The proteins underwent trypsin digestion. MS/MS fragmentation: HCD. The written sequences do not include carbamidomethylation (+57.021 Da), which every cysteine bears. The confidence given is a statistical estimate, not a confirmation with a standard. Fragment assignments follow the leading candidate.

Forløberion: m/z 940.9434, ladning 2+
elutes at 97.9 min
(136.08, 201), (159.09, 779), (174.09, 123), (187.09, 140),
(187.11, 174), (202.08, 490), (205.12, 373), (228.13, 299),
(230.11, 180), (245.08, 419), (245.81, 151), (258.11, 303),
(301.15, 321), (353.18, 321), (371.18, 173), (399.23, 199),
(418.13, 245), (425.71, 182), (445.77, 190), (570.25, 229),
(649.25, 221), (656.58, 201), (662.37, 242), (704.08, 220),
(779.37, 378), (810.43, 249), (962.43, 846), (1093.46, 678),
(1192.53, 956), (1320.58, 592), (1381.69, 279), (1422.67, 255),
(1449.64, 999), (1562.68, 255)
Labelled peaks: b12 (1449.64) | b10 (1192.53) | b8 (962.43) | b9 (1093.46) | b11 (1320.58) | int. NS (202.08) | int. DE (245.08) | y2 (205.12) | y3-H2O (301.15) | b3 (353.18) | int. QE (258.11) | int. VQ (228.13) | int. QE-CO (230.11) | y2-H2O (187.11) | int. NS-CO (174.09)
Suggested sequence: (pyro)-QLQDELDHMVQELNSV
Match probability: 90%
Next best: n/a
Molecular formula: C79H125N21O30S
Theoretical neutral mass: 1879.8622 Da
Intensity explained: 60%
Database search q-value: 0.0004
Measured neutral mass: 1879.872 Da
Stretches of unproven order: Q1-Q3, D4-H8, L13-N14, S15-V16